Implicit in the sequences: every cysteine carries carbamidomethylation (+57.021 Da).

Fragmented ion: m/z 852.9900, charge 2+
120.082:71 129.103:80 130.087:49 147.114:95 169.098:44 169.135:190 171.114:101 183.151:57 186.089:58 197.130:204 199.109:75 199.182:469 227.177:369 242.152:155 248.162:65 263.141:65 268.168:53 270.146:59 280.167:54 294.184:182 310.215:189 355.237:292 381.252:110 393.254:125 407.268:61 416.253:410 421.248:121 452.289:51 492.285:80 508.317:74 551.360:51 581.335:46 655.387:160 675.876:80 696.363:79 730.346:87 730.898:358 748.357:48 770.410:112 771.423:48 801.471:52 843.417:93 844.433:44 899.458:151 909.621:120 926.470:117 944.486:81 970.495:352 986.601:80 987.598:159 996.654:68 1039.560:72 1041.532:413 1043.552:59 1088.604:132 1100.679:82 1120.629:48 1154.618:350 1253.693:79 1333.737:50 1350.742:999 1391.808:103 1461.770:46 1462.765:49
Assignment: ILQPVLAAEDFTIFK, probability 99%
Modified residues: none | Formula: C82H129N17O22 | Bond coverage: 13 of 14 | Organism: Homo sapiens | Observed mass: 1703.965 Da | Order taken from the database: none
Assignments: y12 at 1350.742; a2 at 199.182; y9 at 1041.532; b2 at 227.177; y13-H2O²⁺ at 730.898; y8 at 970.495; y10 at 1154.618; b3 at 355.237; int(PV) at 197.130; int(PV-CO) at 169.135; int(PVL) at 310.215; y2 at 294.184; y5 at 655.387; int(LQ) at 242.152; y7 at 899.458; y6 at 770.410; int(PVLA) at 381.252; y1 at 147.114; y1-H2O at 129.103; y12²⁺ at 675.876; y11 at 1253.693; y4 at 508.317; imm. F at 120.082; y3 at 407.268; b4 at 452.289; b5 at 551.360; y1-NH3 at 130.087; y13-NH3+i at 1462.765; y13-NH3 at 1461.770; int(PVLAAE) at 581.335

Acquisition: organism=Homo sapiens. Fragmentation technique: HCD.